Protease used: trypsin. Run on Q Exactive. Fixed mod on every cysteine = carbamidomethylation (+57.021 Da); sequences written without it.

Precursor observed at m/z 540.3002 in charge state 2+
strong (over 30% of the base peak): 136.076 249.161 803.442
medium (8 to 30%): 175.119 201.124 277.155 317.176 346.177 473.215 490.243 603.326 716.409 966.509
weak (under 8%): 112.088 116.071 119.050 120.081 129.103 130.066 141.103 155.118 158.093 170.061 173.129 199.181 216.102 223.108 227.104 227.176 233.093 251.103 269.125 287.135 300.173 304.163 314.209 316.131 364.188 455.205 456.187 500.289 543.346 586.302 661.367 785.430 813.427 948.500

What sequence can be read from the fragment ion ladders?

The 2+ precursor ion, m/z 540.3002, has neutral mass 1078.586 Da.

y ladder, starting at 19.018 for water plus a proton, read from the C-terminus:
y1 175.119: +156.101 = R
y2 304.163: +129.044 = E
y3 490.243: +186.080 = W
y4 603.326: +113.083 = L/I
y5 716.409: +113.083 = L/I
y6 803.442: +87.033 = S
y7 966.509: +163.067 = Y
What is left from the last y ion to MH+: 113.08 = L/I

Here is the b series, read from the N-terminus and starting from a proton (1.007):
b2 277.155: +276.148 = maybe L/I + Y; order not shown
b3 364.188: +87.033 = S

Peptide: LYSLIWER | calculated mass: 1078.581 Da. The mass differences alone cannot distinguish L from I.

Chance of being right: 90%
Could also be: LYSIIWER (prob. 10%)
Matched peaks (best match): {"112.088": "Imm-R-NH3", "136.076": "Imm-Y", "158.093": "y1-NH3", "173.129": "int. SL-CO", "175.119": "y1", "199.181": "int. LI-CO", "201.124": "int. SL", "223.108": "int. YS-CO", "227.176": "int. LI", "233.093": "int. YS-H2O", "249.161": "a2", "251.103": "int. YS", "277.155": "b2", "287.135": "y2-NH3", "300.173": "int. IW", "304.163": "y2", "314.209": "int. SLI", "316.131": "int. WE", "346.177": "b3-H2O", "364.188": "b3", "473.215": "y3-NH3", "490.243": "y3", "500.289": "int. SLIW", "586.302": "y4-NH3", "603.326": "y4", "716.409": "y5", "785.430": "y6-H2O", "803.442": "y6", "948.500": "y7-H2O", "966.509": "y7"}